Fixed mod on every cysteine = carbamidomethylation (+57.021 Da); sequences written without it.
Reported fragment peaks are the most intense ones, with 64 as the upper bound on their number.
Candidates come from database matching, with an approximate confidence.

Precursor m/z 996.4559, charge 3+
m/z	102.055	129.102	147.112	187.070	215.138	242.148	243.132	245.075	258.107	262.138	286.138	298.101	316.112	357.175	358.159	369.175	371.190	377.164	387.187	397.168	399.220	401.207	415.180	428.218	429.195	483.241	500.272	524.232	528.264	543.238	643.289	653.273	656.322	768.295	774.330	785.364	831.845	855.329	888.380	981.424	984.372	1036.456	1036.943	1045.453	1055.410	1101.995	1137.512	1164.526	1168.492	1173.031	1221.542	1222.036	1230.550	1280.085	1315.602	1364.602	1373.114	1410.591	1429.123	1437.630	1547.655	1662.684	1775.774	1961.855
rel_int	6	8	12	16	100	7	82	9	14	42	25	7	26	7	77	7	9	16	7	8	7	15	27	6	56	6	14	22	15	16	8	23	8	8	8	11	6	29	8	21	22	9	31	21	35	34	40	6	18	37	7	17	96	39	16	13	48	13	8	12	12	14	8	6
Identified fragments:
  215.138 a2
  1230.550 y21++
  243.132 b2
  358.159 b3
  429.195 b4
  1373.114 y24++
  262.138 y2
  1137.512 y19++
  1280.085 y22++
  1173.031 y20++
  1055.410 y9
  1101.995 y18++
  1036.943 y17-NH3++
  855.329 y7
  415.180 internal-EDAV
  316.112 internal-EDA
  286.138 internal-DAV
  653.273 y5
  984.372 y8
  524.232 y4
  1045.453 y17++
  981.424 y16++
  1168.492 y10
  1222.036 y21-NH3++
  377.164 y3
  187.070 internal-DA
  1315.602 y23++
  528.264 b5
  500.272 a5
  258.107 internal-DAA
  1662.684 y14
  1364.602 y24-NH3++
  1410.591 y12
  1547.655 y13
  1437.630 y25++
  147.112 y1
  785.364 b8
  1036.456 y17-H2O++
  371.190 internal-DAAI
  245.075 internal-ED
  1775.774 y15
  768.295 y6
  129.102 y1-H2O
  643.289 b6
  1429.123 y25-NH3++
  774.330 y13++
  888.380 y15++
  357.175 internal-AVDA
  298.101 internal-EDA-H2O
  1221.542 y21-H2O++
  242.148 internal-IQ
  1164.526 y20-NH3++
  831.845 y14++
  102.055 immonium E
  1961.855 y16
Peptide: IEDAVDAAIQWLDHNQLAESDEFDDK (firm)
Chemical formula: C129H191N33O49; Mass error: -0.3 ppm; Intensity explained: 94%; Backbone bonds with an ion: 24 of 25; Measured neutral mass: 2986.346 Da

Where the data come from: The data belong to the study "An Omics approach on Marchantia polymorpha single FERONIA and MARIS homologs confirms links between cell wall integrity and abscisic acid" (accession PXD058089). Sample source (organism): Marchantia polymorpha. The sample: run type: fraction series; material: thallus with rhizoids; pooled conditions: Tak-1, Tak-2, Mpfer-1, Mpmri-1; extract: strong cation exchange fractionation; fraction: SCX fraction 7. Digest: trypsin. Acquired on Q Exactive Plus with HCD.